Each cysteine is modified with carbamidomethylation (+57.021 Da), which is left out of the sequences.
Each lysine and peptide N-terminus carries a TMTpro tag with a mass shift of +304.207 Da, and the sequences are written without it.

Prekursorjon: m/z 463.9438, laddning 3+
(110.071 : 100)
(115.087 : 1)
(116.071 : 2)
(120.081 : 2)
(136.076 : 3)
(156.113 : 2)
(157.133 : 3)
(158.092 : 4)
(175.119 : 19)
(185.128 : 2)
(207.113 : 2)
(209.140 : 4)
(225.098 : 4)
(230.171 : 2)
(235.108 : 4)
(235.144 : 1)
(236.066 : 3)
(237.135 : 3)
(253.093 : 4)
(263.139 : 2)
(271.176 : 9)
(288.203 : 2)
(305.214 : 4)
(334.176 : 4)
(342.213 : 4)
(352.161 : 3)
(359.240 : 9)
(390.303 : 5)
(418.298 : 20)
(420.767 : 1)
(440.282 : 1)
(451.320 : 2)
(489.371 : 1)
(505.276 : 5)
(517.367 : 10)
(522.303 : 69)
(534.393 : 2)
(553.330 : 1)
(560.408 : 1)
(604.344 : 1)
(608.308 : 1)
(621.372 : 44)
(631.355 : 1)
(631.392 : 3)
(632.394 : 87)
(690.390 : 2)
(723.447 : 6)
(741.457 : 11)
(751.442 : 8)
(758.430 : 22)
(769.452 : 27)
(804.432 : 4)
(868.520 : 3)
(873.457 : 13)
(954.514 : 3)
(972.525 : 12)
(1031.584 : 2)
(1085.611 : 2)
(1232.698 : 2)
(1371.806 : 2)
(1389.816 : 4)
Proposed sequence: LVDHVYAIR (99%)
Modified residues: only the fixed ones | Backbone bonds with an ion: 8 of 8 | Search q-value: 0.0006
Ions assigned: 110.071 -> H immonium, 136.076 -> Y immonium, 157.133 -> internal AI-CO, 158.092 -> y1-NH3, 175.119 -> y1, 185.128 -> internal AI, 207.113 -> internal YA-CO, 209.140 -> internal HV-CO, 225.098 -> internal DH-CO, 235.108 -> internal YA, 235.144 -> internal VY-CO, 237.135 -> internal HV, 253.093 -> internal DH, 263.139 -> internal VY, 271.176 -> y2-NH3, 288.203 -> y2, 305.214 -> whole tag, 334.176 -> internal VYA, 342.213 -> y3-NH3, 352.161 -> internal VDH, 359.240 -> y3, 390.303 -> a1, 418.298 -> b1, 489.371 -> a2, 505.276 -> y4-NH3, 517.367 -> b2, 522.303 -> y4, 604.344 -> y5-NH3, 621.372 -> y5, 632.394 -> b3, 741.457 -> a4, 751.442 -> b4-H2O, 758.430 -> y6, 769.452 -> b4, 868.520 -> b5, 873.457 -> y7, 954.514 -> y8-H2O, 972.525 -> y8, 1031.584 -> b6, 1389.816 -> precursor

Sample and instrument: Taxon: Rattus norvegicus. The protease used was trypsin. Analysis was carried out on Q Exactive HF.